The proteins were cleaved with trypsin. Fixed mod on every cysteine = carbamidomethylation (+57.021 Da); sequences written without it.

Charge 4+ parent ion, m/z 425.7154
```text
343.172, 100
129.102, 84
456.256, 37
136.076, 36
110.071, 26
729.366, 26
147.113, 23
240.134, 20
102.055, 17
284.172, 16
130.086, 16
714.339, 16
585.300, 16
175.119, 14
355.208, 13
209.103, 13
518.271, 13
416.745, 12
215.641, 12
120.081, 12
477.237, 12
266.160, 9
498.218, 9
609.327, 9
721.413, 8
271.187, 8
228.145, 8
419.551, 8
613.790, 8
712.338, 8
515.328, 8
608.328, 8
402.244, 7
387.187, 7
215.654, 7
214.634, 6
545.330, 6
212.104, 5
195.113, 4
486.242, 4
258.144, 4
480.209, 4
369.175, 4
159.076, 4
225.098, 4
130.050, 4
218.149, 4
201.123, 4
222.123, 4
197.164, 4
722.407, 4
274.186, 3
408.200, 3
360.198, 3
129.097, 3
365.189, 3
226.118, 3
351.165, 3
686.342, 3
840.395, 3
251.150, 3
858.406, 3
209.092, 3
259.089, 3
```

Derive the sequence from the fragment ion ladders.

Precursor at m/z 425.7154 and 4+, hence neutral mass 1698.832 Da.

y series from the C-terminal end, starting value H2O + H+ (19.018):
y1 147.113: +128.095 = K
y2 284.172: +137.059 = H
y3 355.208: +71.036 = A
y4 518.271: +163.063 = Y
y6 729.366: +211.095 = a gap that may be N + P (this step gives no order)
y7 858.406: +129.040 = E
MH+ - last y ion: 841.43 = an open gap

For the b series, read from the N-terminus and start from a proton (1.007):
b2 228.145: +227.138 = a gap that may be A + R, or L/I + N, or Q + V (this step gives no order)
b3 343.172: +115.027 = D
b4 456.256: +113.084 = L/I
b5 585.300: +129.044 = E
b6 714.339: +129.039 = E

Across the two ladders, b 714.339 to the complement of y 858.406: 128.10 = K

These singly charged ions give only part of the sequence: [gap 227.138]DLEEKE[gap 211.095]YAHK. Read L as L or I.

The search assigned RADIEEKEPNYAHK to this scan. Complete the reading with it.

227.138: RA, 227.138 by calculation
211.095: PN, 211.096 by calculation
Total: 1698.833 Da calculated, 1698.832 Da from the precursor.

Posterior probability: 0.99
Labelled peaks:
343.172  b3
129.102  y1-H2O
456.256  b4
136.076  Imm-Y
110.071  Imm-H
729.366  y6
147.113  y1
240.134  int. EK-H2O
102.055  Imm-E
284.172  y2
130.086  y1-NH3
714.339  b6
585.300  b5
355.208  y3
209.103  int. AH
518.271  y4
477.237  b8-H2O++
266.160  y2-H2O
228.145  b2
613.790  y10-H2O++
712.338  y6-NH3
387.187  int. EEK
212.104  int. PN
486.242  b8++
258.144  int. EK
369.175  int. EEK-H2O
365.189  y6++
686.342  a6
840.395  y7-H2O
858.406  y7